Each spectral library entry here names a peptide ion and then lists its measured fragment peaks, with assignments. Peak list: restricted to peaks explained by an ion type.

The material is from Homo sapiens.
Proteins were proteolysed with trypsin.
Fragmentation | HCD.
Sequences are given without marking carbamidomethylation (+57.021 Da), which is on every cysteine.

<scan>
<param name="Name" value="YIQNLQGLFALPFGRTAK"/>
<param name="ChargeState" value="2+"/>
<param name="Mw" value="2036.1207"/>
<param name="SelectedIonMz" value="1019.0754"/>
<Mz>1632.92 1405.79 1277.73 1259.73 1107.63 960.56 889.53 880.99 872.50 776.44 632.34 615.31 519.25 405.21 356.19 277.15 249.16 243.11 136.08 101.07</Mz>
<abundance>31.83 60.65 69.75 6.87 45.16 30.96 22.11 27.39 11.94 100.00 30.40 7.50 26.37 34.22 22.64 18.25 39.88 15.73 25.82 13.18</abundance>
<annotation>"y15" "y13" "y12" "y12-H2O" "y10" "y9" "y8" "y16^2+" "y8-NH3" "y7" "b5" "b5-NH3" "b4" "b3" "int(IQN)" "b2" "a2" "int(QN)" "imm. Y" "imm. Q"</annotation>
</scan>
Confidence: 90%

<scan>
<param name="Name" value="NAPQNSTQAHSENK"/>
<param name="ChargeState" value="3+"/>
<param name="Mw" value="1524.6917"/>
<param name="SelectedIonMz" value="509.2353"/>
<Mz>1115.50 1001.46 670.81 614.29 613.77 613.28 558.26 477.23 447.54 261.16 186.09 158.09 147.11 130.09 129.10 110.07 102.06 101.07</Mz>
<abundance>14.24 10.36 26.71 22.43 15.85 9.90 12.57 24.41 57.31 26.85 35.17 100.00 69.13 26.15 90.96 98.65 9.62 15.82</abundance>
<annotation>"y10" "y9" "y12^2+" "y5" "y11-NH3^2+" "y11-H2O^2+" "y10^2+" "y4" "y12^3+" "y2" "b2" "a2" "y1" "y1-NH3" "y1-H2O" "imm. H" "imm. E" "imm. Q"</annotation>
</scan>
Confidence: 99%